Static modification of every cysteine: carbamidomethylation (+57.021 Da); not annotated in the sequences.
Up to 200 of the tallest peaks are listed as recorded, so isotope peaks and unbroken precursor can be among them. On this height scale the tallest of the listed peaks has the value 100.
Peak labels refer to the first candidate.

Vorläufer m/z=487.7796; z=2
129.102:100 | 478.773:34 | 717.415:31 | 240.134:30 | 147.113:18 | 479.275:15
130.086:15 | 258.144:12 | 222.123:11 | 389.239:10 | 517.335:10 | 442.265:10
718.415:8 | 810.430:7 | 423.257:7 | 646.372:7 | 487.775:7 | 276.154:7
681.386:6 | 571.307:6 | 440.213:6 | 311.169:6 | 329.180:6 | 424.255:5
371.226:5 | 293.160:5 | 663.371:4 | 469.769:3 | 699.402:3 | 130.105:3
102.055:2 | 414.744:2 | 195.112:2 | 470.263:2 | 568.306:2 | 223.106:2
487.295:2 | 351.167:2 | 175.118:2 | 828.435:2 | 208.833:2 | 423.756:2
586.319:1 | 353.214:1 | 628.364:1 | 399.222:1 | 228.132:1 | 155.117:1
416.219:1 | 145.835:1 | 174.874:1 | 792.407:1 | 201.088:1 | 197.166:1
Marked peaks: 147.113: y1; 276.154: y2; 389.239: y3; 517.335: y4; 646.372: y5; 717.415: y6; 423.257: y7²⁺; 258.144: b2; 329.180: b3; 586.319: b5; 699.402: b6; 828.435: b7; 129.102: y1-H2O; 130.086: y1-NH3; 371.226: y3-H2O; 628.364: y5-H2O; 414.744: y7-NH3²⁺; 240.134: b2-H2O; 311.169: b3-H2O; 440.213: b4-H2O; 568.306: b5-H2O; 681.386: b6-H2O; 810.430: b7-H2O; 102.055: a1; 478.773: precursor-H2O²⁺; 487.775: precursor²⁺; 201.088: internal AE; 442.265: internal AEKL; 130.105: y1-H2O M+1; 423.756: y7²⁺ M+1; 479.275: precursor-H2O²⁺ M+1; 718.415: y6 M+1
Peptide matches:
1. EKAEKLEK (0.99)
Modified residues: none | Formula: C42H75N11O15 | Theoretical neutral mass: 973.5444 Da | Share of listed intensity explained: 87% | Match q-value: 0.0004 | Taxon: Homo sapiens

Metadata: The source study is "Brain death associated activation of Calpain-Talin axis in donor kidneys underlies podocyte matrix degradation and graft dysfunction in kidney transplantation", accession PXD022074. The origin of the sample is Homo sapiens. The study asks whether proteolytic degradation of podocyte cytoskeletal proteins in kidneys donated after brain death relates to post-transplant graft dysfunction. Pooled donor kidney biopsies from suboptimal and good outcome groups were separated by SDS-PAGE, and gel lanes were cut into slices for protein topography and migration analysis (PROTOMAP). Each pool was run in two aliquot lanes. The digesting enzyme was trypsin. Instrument = Q Exactive HF.